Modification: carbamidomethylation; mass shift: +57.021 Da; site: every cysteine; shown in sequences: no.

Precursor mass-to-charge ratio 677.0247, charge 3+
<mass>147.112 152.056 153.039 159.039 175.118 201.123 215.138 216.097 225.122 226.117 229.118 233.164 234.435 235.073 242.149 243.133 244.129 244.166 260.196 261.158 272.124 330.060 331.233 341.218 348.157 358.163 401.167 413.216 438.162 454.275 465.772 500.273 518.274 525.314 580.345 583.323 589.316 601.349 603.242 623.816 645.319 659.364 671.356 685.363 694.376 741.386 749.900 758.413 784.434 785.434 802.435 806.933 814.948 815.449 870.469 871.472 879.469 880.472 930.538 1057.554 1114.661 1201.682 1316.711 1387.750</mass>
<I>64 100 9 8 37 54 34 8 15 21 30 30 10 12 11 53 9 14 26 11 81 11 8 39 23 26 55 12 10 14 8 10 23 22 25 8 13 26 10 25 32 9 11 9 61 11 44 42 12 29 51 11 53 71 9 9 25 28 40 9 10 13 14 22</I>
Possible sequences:
#1 (carb)-DLELQADSAIKGREEAIK - 99%
Mods: carbamylation on the N-terminus
Calculated monoisotopic mass: 2028.0487 Da
Precursor error: +1.7 ppm
Bonds covered: 14 of 17
Source protein: Myosin-11 (MYH11, P35749)
Protein positions: 1628-1645
Organism: Homo sapiens
Measured neutral mass: 2028.052 Da
Ions assigned:
y1	147.112
y2	260.196
y3	331.233
y5	589.316
y7	802.435
y8	930.538
y8++	465.772
y10	1114.661
y11	1201.682
y11++	601.349
y12	1316.711
y13	1387.750
y13++	694.376
y14++	758.413
y15++	814.948
y16++	879.469
b1	159.039
b2	272.124
b3	401.167
y7-H2O	784.434
y13-H2O++	685.363
y14-NH3++	749.900
y16-H2O++	870.469
a2	244.129
prec-NH3+++	671.356
int(LE-CO)	215.138
int(LE-H2O)	225.122
int(LQ)	242.149
int(LE)	243.133
y15++ M+1	815.449

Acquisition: Sample source (organism): Homo sapiens. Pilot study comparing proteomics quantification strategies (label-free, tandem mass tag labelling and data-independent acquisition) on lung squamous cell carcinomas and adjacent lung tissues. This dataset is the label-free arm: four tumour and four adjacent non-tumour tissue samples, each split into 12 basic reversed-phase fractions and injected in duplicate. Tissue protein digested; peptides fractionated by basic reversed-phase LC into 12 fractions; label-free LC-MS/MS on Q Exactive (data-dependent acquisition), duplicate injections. Experimental condition: material: lung tissue; clinical group: adjacent non-tumor lung; method: label-free LC-MS/MS, Q Exactive, basic reversed-phase fractionation; fraction: bRPLC fraction 05. Proteins were cut into peptides with trypsin. Fragment ions were generated by HCD.